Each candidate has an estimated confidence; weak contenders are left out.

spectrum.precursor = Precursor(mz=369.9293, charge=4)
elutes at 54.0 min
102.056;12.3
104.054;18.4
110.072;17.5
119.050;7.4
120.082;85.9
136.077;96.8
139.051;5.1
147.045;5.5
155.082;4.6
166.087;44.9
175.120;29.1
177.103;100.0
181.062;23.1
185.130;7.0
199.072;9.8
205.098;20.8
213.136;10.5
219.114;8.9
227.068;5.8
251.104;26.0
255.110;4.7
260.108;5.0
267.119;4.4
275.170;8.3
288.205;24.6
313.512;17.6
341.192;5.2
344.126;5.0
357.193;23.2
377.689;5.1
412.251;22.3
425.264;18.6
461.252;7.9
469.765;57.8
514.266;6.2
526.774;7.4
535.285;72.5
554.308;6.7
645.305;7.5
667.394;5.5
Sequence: EDYMDRLEHLR - confident, 99%
Formula: C62H97N19O21S; Cleavages seen: 8 of 10; Source protein: mRNA (2'-O-methyladenosine-N(6)-)-methyltransferase (PCIF1, Q9H4Z3); Measured neutral mass: 1475.688 Da; Residues the ladder does not order: E1-Y3
Peak labels: 136.077 immonium Y; 535.285 y8^2+; 469.765 y7^2+; 175.120 y1; 288.205 y2; 357.193 y8^3+; 412.251 y6^2+; 425.264 y3; 104.054 immonium M; 313.512 y7^3+; 110.072 immonium H; 102.056 a1; 213.136 y3^2+; 275.170 y6^3+; 461.252 y7-17^2+; 526.774 y8-17^2+; 554.308 y4; 514.266 DRLE internal; 227.068 b2-18; 667.394 y5

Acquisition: Taxon: Homo sapiens. Recorded for this sample: material: kidney tissue; method: LC-MS/MS, Q Exactive HF. The proteins underwent trypsin digestion. Precursor fragmentation: HCD.